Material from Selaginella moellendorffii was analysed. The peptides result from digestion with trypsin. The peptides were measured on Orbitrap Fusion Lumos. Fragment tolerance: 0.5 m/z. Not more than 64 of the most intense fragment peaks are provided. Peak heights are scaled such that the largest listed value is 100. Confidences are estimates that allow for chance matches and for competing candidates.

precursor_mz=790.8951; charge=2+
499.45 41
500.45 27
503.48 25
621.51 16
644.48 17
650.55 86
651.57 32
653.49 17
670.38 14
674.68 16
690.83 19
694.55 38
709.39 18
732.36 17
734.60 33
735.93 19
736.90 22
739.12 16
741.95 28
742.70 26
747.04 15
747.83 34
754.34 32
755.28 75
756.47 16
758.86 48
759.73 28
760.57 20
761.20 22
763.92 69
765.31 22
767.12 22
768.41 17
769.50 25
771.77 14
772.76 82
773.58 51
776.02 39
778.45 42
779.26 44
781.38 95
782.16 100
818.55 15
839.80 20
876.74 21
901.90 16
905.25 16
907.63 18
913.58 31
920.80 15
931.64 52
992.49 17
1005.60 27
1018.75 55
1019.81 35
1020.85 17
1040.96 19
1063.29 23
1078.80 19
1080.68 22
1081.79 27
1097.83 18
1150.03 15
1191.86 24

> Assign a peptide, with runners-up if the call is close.
TESEEELLFLQSR - 0.99

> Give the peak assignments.
y4+	503.48
y5+	650.55
y5+ iso1	651.57
precursor-H2O++	782.16
b7+	818.55
y7+	876.74
b8-H2O+	913.58
b8+	931.64
y8+	1005.60
b9+	1078.80
b10+	1191.86

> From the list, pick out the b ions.
b7, b8, b9 and b10.